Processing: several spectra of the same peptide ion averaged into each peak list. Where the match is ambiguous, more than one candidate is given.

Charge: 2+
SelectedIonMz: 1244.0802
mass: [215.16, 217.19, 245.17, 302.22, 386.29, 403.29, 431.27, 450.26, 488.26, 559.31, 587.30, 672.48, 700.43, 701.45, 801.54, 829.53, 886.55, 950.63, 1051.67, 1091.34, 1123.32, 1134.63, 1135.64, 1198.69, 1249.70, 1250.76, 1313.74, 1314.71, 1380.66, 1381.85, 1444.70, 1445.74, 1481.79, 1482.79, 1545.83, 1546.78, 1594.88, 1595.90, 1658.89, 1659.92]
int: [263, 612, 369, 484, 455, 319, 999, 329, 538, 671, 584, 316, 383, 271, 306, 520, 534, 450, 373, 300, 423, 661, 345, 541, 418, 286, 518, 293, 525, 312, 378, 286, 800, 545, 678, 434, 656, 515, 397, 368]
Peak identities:
y3 +QM[Oxidation]R	450.26
y8	950.63
y9 +T	1051.67
y10 +F	1198.69
y11 +D	1313.74
y12 +M	1444.70
y13 +T	1545.83
y14 +L	1658.89
y20^2	1123.32
b8	829.53
b15	1594.88
a2	215.16
a8	801.54
y11 iso1	1314.71
y12 iso1	1445.74
y13 iso1	1546.78
b15 iso1	1595.90
y14 iso1	1659.92
Rank 1: ELPFGEGVLTMDFTGTLNDQM[Oxidation]R, probability 0.90
Matched intensity: 42%
Cleavages seen: 10 of 21

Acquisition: organism=Zea mays. The peptide ions were fragmented by HCD. The fragment scans are low resolution (about ±0.5 m/z).